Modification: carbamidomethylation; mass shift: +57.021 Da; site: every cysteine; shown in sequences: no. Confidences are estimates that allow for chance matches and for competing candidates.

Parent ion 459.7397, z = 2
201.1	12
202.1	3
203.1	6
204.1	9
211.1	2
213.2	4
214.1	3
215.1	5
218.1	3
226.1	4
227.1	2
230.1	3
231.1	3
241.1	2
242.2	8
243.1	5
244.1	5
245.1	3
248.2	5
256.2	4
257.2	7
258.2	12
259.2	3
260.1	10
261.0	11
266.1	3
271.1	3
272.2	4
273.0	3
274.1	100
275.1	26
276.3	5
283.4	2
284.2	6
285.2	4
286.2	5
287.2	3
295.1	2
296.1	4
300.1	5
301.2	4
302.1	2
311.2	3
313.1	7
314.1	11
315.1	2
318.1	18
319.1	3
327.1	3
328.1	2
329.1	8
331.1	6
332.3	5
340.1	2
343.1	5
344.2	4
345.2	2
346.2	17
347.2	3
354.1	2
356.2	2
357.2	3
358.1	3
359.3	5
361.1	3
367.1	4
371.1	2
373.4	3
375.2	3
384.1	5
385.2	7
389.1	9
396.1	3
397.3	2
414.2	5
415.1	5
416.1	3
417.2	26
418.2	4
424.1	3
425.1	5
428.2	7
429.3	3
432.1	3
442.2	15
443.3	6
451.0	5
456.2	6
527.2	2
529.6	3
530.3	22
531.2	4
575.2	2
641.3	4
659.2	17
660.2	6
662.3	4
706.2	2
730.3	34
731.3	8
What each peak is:
* 204.1 = y2 +GK
* 275.1 = y3 +A
* 346.2 = y4 +A
* 417.2 = y5 +A
* 530.3 = y6 +I
* 659.2 = y7 +E
* 730.3 = y8 +A
* 260.1 = b3 +GMA
* 389.1 = b4 +E
* 258.2 = y3-NH3
* 641.3 = y7-H2O
* 242.2 = b3-H2O
* 371.1 = b4-H2O
* 361.1 = a4
* 418.2 = y5 iso1
* 531.2 = y6 iso1
* 660.2 = y7 iso1
* 731.3 = y8 iso1
Sequence: GMAEIAAAGK
ID confidence: 99%
Error: +0.9 ppm; Intensity explained: 33%; Bonds covered: 7 of 9; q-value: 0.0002

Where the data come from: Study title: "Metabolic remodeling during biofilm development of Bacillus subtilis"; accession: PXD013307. Species: Bacillus subtilis subsp. subtilis NCIB 3610 = ATCC 6051 = DSM 10. Experimental condition: strain: NCIB 3610; material: pellicle biofilm cells; time: 28 h. The peptides result from digestion with trypsin. The data were collected using HCD fragmentation. MS2 resolution: low (0.5 m/z tolerance).